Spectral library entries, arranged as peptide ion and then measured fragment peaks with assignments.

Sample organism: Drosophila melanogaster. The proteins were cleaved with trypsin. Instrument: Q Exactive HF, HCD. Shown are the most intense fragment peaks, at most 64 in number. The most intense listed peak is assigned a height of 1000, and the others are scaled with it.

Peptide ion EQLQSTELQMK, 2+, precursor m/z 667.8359
	101.071 | 178 = immonium Q
	102.055 | 239 = a1+
	110.072 | 674
	120.081 | 198
	129.066 | 553
	129.102 | 456 = y1-H2O+
	130.086 | 219 = y1-NH3+
	131.118 | 148
	136.076 | 331
	147.077 | 204
	147.113 | 414 = y1+
	175.119 | 254
	181.108 | 163
	197.128 | 189
	209.104 | 306
	212.103 | 167
	223.072 | 133
	231.097 | 122 = internal TE
	240.098 | 986 = b2-H2O+
	241.081 | 137 = b2-NH3+
	242.150 | 398 = internal QL
	244.165 | 336
	251.150 | 184
	257.092 | 132
	258.109 | 582 = b2+
	274.119 | 67
	278.153 | 252 = y2+
	308.160 | 67
	325.186 | 229
	353.181 | 515 = b3-H2O+
	359.028 | 409
	371.193 | 146 = b3+
	389.186 | 201 = y3-NH3+
	406.211 | 188 = y3+
	416.215 | 290
	439.214 | 175
	475.262 | 166
	519.297 | 290 = y4+
	532.245 | 278
	559.271 | 181
	586.263 | 151
	612.317 | 104
	634.831 | 147
	647.274 | 390
	648.337 | 149 = y5+
	660.322 | 165
	699.339 | 128
	731.405 | 121
	749.388 | 296 = y6+
	760.358 | 420
	800.385 | 190
	836.417 | 1000 = y7+
	873.444 | 233
	903.459 | 68
	929.442 | 164
	946.464 | 123 = y8-H2O+
	947.452 | 448 = y8-NH3+
	964.479 | 320 = y8+
	1000.502 | 218
	1043.477 | 125
	1064.499 | 139
	1077.560 | 445 = y9+
	1084.536 | 124
	1114.506 | 167
Estimated confidence: near certain

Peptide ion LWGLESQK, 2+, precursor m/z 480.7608
	69.071 | 29
	70.066 | 401
	72.082 | 233
	74.061 | 71
	84.045 | 63 = immonium E-H2O
	84.081 | 161 = immonium K-NH3
	86.097 | 1000 = immonium L/I
	101.072 | 25 = immonium Q
	104.053 | 24
	110.072 | 263
	120.081 | 106
	129.066 | 20
	129.102 | 176 = y1-H2O+
	130.065 | 23
	130.086 | 119 = y1-NH3+
	131.082 | 65
	132.081 | 82
	136.076 | 250
	141.102 | 500
	143.118 | 136
	147.113 | 246 = y1+
	153.102 | 20
	159.076 | 58
	159.092 | 97 = immonium W
	171.113 | 77
	175.119 | 76
	183.114 | 79
	183.149 | 28
	187.087 | 133
	201.105 | 23
	201.124 | 190
	216.098 | 26
	217.134 | 74
	218.150 | 64
	218.751 | 105
	218.778 | 253
	240.135 | 23
	244.166 | 95
	251.149 | 21
	257.161 | 22 = y2-H2O+
	258.145 | 54 = y2-NH3+
	260.197 | 55
	272.176 | 213 = a2+
	275.171 | 31 = y2+
	300.169 | 31 = b2+
	339.167 | 20
	361.246 | 68
	362.202 | 103 = y3+
	376.152 | 54
	404.153 | 32
	415.705 | 26 = y7-NH3++
	423.219 | 69
	474.330 | 29
	491.246 | 31 = y4+
	504.241 | 31
	604.238 | 56
	617.334 | 77
	627.822 | 23
	644.328 | 20 = y6-NH3+
	661.352 | 486 = y6+
	718.381 | 27
	733.427 | 29
	748.373 | 49
	847.428 | 73 = y7+
Estimated confidence: near certain

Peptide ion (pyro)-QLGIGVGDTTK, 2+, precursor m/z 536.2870
	84.045 | 46 = a1+
	84.081 | 83 = immonium K-NH3
	86.097 | 980 = immonium L/I
	101.072 | 27 = immonium Q
	102.056 | 23
	104.053 | 24
	108.764 | 25
	110.072 | 124
	115.087 | 27
	120.081 | 92
	126.316 | 22
	129.102 | 120 = y1-H2O+
	130.087 | 44 = y1-NH3+
	136.076 | 271
	141.102 | 32
	143.118 | 383
	147.113 | 78 = y1+
	149.045 | 136
	167.056 | 203
	169.097 | 49
	169.134 | 22
	171.114 | 36
	175.118 | 31
	183.113 | 30
	197.129 | 40 = a2+
	199.144 | 22
	199.180 | 39
	201.124 | 31
	212.139 | 311
	220.017 | 233
	220.043 | 145
	221.084 | 83
	223.063 | 81
	225.123 | 89 = b2+
	226.120 | 87
	239.095 | 81
	248.161 | 77 = y2+
	264.171 | 24
	281.051 | 279
	283.145 | 23
	297.192 | 106
	299.032 | 24
	299.062 | 1000
	304.160 | 25
	325.187 | 142
	337.190 | 27
	344.976 | 99
	349.208 | 96 = y3+
	359.029 | 121
	367.234 | 223 = a4+
	395.226 | 22 = b4+
	415.038 | 309
	424.255 | 49 = a5+
	452.251 | 74 = b5+
	473.284 | 25
	490.234 | 32
	503.104 | 23
	521.256 | 244 = y5+
	522.267 | 33
	544.317 | 49
	552.132 | 24
	578.824 | 23
	620.324 | 31 = y6+
	677.346 | 428 = y7+
Estimated confidence: near certain

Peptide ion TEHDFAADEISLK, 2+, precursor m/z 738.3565
	110.072 | 924 = immonium H
	129.103 | 316 = y1-H2O+
	130.087 | 261 = y1-NH3+
	147.113 | 454 = y1+
	153.066 | 87
	156.077 | 94
	173.128 | 72
	175.119 | 93
	203.102 | 182 = a2+
	215.139 | 127 = internal EI-CO
	227.102 | 100
	231.098 | 114 = b2+
	240.099 | 126
	243.134 | 81 = internal EI
	245.076 | 77 = internal DE
	246.155 | 71
	247.074 | 67
	253.093 | 572 = internal HD
	260.197 | 274 = y2+
	267.108 | 73 = internal EH
	306.119 | 68
	318.112 | 148
	347.229 | 443 = y3+
	350.144 | 135 = b3-H2O+
	356.145 | 128
	368.156 | 480 = b3+
	375.199 | 68
	382.142 | 80
	400.159 | 75 = internal HDF
	420.226 | 83
	460.313 | 176 = y4+
	483.185 | 358 = b4+
	589.357 | 206 = y5+
	594.372 | 77
	602.261 | 84 = a5+
	614.302 | 105 = y11-H2O++
	623.309 | 1000 = y11++
	630.247 | 140 = b5+
	635.331 | 90
	657.260 | 110
	701.289 | 155 = b6+
	704.387 | 130 = y6+
	722.316 | 82
	729.351 | 150 = prec-H2O++
	772.325 | 84 = b7+
	775.421 | 219 = y7+
	786.307 | 126
	793.350 | 95
	846.456 | 371 = y8+
	876.474 | 97
	887.351 | 164 = b8+
	899.395 | 67
	916.481 | 102
	968.410 | 80
	975.547 | 112
	993.526 | 518 = y9+
	1016.397 | 268 = b9+
	1037.537 | 64
	1038.546 | 65
	1045.521 | 93
	1108.552 | 657 = y10+
	1129.476 | 80 = b10+
	1198.500 | 109 = b11-H2O+
	1245.596 | 136
Estimated confidence: near certain

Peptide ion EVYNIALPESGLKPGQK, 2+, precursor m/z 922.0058
	129.102 | 37 = y1-H2O+
	136.076 | 168 = immonium Y
	154.245 | 25
	175.119 | 29
	187.431 | 27
	200.138 | 22 = internal NI-CO
	201.124 | 84 = a2+
	228.134 | 34 = internal NI
	229.118 | 73 = b2+
	249.160 | 34
	273.972 | 22
	274.243 | 28
	277.157 | 22
	278.114 | 235 = internal YN
	299.173 | 23 = internal NIA
	374.173 | 27 = b3-H2O+
	391.200 | 35 = internal YNI
	392.184 | 26 = b3+
	421.699 | 37
	429.246 | 230 = y4+
	456.244 | 83
	462.233 | 29 = internal YNIA
	484.237 | 113 = internal PESGL
	488.209 | 22 = b4-H2O+
	489.203 | 27 = b4-NH3+
	506.223 | 141 = b4+
	520.790 | 25 = y10++
	557.339 | 66 = y5+
	574.282 | 30
	576.309 | 23
	591.306 | 31
	599.317 | 24
	601.297 | 108 = b5-H2O+
	602.284 | 35 = b5-NH3+
	612.336 | 200 = internal PESGLK
	619.313 | 101 = b5+
	668.363 | 36
	672.332 | 78 = b6-H2O+
	673.322 | 102 = b6-NH3+
	685.357 | 22
	690.355 | 112 = b6+
	725.424 | 39
	727.445 | 24 = y7+
	758.945 | 27
	793.352 | 76
	803.427 | 36 = b7+
	814.480 | 73 = y8+
	816.385 | 31
	880.384 | 65
	894.473 | 38
	944.457 | 24
	1008.458 | 36
	1022.563 | 36 = y10-H2O+
	1023.553 | 25 = y10-NH3+
	1040.575 | 1000 = y10+
	1057.533 | 63
	1121.529 | 28
	1122.520 | 29
	1129.538 | 70
	1153.658 | 204 = y11+
	1170.602 | 26
	1224.700 | 379 = y12+
	1234.642 | 31
	1687.025 | 69
Estimated confidence: near certain

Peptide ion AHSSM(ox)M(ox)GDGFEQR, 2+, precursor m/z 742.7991
	103.778 | 28
	110.071 | 144 = immonium H
	119.715 | 28
	119.726 | 39
	126.203 | 29
	126.213 | 35
	129.102 | 26
	136.087 | 56
	149.045 | 30
	149.149 | 25
	157.134 | 53
	166.061 | 107
	175.119 | 108 = y1+
	181.108 | 223 = a2+
	192.077 | 257
	209.103 | 1000 = b2+
	218.439 | 40
	218.459 | 127
	218.479 | 165
	218.497 | 137
	218.516 | 84
	225.098 | 29 = internal HS
	269.122 | 29
	274.226 | 25
	278.124 | 98 = b3-H2O+
	281.050 | 30
	294.589 | 23
	296.136 | 195 = b3+
	299.061 | 154
	300.059 | 38
	302.771 | 29
	303.176 | 165 = y2+
	359.028 | 45
	360.025 | 24
	369.283 | 23
	401.932 | 26
	432.218 | 25 = y3+
	435.415 | 29
	629.299 | 45
	636.312 | 327 = y5+
	643.274 | 31
	669.798 | 39
	675.274 | 51 = y12-CH4SO++
	678.327 | 33
	678.799 | 46
	679.316 | 32
	687.385 | 35
	693.280 | 123
	701.792 | 102
	707.276 | 55 = y12++
	710.799 | 266 = prec-CH4SO++
	734.289 | 33 = prec-NH3++
	808.359 | 58 = y7+
	891.406 | 28
	1038.416 | 41
	1061.469 | 51
	1125.465 | 143 = y10-CH4SO+
	1131.464 | 30
	1148.491 | 236
	1189.440 | 30 = y10+
	1190.467 | 34
	1194.475 | 56
	1212.491 | 380 = y11-CH4SO+
	1276.490 | 139 = y11+
Estimated confidence: near certain